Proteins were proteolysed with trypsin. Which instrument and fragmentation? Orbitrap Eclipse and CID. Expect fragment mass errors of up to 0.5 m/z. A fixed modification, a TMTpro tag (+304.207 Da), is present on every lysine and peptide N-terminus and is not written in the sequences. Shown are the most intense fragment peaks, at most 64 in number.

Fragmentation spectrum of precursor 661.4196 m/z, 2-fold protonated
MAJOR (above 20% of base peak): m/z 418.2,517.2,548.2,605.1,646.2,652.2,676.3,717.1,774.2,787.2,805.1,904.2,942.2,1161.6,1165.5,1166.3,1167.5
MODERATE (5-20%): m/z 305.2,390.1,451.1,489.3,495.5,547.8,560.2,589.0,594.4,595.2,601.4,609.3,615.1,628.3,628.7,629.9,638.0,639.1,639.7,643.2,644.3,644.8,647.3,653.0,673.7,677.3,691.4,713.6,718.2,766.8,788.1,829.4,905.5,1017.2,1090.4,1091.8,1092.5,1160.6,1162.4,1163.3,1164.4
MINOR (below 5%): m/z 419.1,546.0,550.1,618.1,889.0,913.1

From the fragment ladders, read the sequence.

A precursor at m/z 661.4196 with charge 2+ means a neutral mass of 1320.825 Da.

y series, C-terminal end first, starting from the mass of water plus a proton (19.018):
y1 451.1: +432.1 = K(+304.21)
y2 548.2: +97.1 = P
y3 605.1: +56.9 = G
y4 676.3: +71.2 = A
y5 805.1: +128.8 = E
y6 904.2: +99.1 = V
Last y ion to whole peptide (MH+): 417.6 = L/I with the terminal +304.21

b series | from N-terminus | start H+ (1.007):
b1 418.2: +417.2 = L/I with the terminal +304.21
b2 517.2: +99.0 = V
b3 646.2: +129.0 = E
b4 717.1: +70.9 = A
b5 774.2: +57.1 = G
MH+ minus water minus the last b ion: 529.6 = possibly K(+304.21) + P

The match is the peptide LVEAGPK. Its calculated mass is 1320.826 Da. The steps do not tell L from I, so the letters chosen there are not shown by the ladders.

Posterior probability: 99%
Assigned peaks: 904.2 [y6+], 605.1 [y3+], 676.3 [y4+], 418.2 [b1+], 646.2 [b3+], 517.2 [b2+], 774.2 [b5+], 717.1 [b4+], 548.2 [y2+], 652.2 [p-H2O++], 787.2 [y5-H2O+], 805.1 [y5+], 390.1 [a1+], 628.3 [b3-H2O+], 451.1 [y1+], 677.3 [y4+ 13C], 489.3 [a2+], 647.3 [b3+ 13C], 718.2 [b4+ 13C], 788.1 [y5-H2O+ 13C], 618.1 [a3+], 419.1 [b1+ 13C]